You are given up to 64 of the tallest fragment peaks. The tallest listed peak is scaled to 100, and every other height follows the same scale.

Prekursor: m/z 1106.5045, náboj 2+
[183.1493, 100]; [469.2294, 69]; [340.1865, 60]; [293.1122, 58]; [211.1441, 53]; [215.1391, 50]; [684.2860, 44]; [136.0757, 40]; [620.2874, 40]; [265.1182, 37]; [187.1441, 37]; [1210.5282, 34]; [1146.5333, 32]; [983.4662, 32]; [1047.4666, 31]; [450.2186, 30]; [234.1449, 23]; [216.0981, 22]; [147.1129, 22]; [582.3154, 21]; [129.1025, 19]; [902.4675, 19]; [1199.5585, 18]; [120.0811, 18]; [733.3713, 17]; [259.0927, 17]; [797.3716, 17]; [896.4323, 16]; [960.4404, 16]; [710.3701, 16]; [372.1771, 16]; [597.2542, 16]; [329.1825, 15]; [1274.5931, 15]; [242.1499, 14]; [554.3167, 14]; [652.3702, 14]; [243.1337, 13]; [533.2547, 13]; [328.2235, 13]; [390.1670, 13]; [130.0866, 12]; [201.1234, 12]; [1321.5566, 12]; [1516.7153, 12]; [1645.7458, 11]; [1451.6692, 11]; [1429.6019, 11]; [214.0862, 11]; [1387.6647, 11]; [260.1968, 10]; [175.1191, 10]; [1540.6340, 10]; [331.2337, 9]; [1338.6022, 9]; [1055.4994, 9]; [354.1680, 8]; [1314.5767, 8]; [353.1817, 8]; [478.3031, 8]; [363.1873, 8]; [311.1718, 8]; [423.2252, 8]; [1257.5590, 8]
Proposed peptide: YEPIEELQYSYISM(+15.99)SESK - 99%
Calculated monoisotopic mass: 2210.9929 Da
Precursor error: +0.7 ppm
Intensity explained: 59%
Bond coverage: 13 of 17
Neutral mass: 2210.994 Da
Residues whose order the peaks leave open: Y1-E2, I4-E6, L7-Q8
Assignments:
* 129.1025 = y1-H2O
* 130.0866 = y1-NH3
* 136.0757 = imm. Y
* 147.1129 = y1
* 234.1449 = y2
* 265.1182 = a2
* 293.1122 = b2
* 340.1865 = internal EPI
* 354.1680 = internal IEE-H2O
* 363.1873 = y3
* 372.1771 = internal IEE
* 390.1670 = b3
* 450.2186 = y4
* 469.2294 = internal EPIE
* 533.2547 = y5-CH4SO
* 582.3154 = internal PIEEL
* 597.2542 = y5
* 620.2874 = y6-CH4SO
* 684.2860 = y6
* 710.3701 = internal PIEELQ
* 733.3713 = y7-CH4SO
* 797.3716 = y7
* 896.4323 = y8-CH4SO
* 960.4404 = y8
* 983.4662 = y9-CH4SO
* 1047.4666 = y9
* 1146.5333 = y10-CH4SO
* 1210.5282 = y10
* 1274.5931 = y11-CH4SO
* 1321.5566 = y11-NH3
* 1387.6647 = y12-CH4SO
* 1451.6692 = y12
* 1516.7153 = y13-CH4SO

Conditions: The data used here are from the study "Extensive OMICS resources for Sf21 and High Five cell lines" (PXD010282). Organisms in this study: Spodoptera frugiperda and Trichoplusia ni. The peptides come from proteins digested with trypsin. These are deconvoluted peaks, so an ion of higher charge, the precursor included, can appear at its 1+ m/z.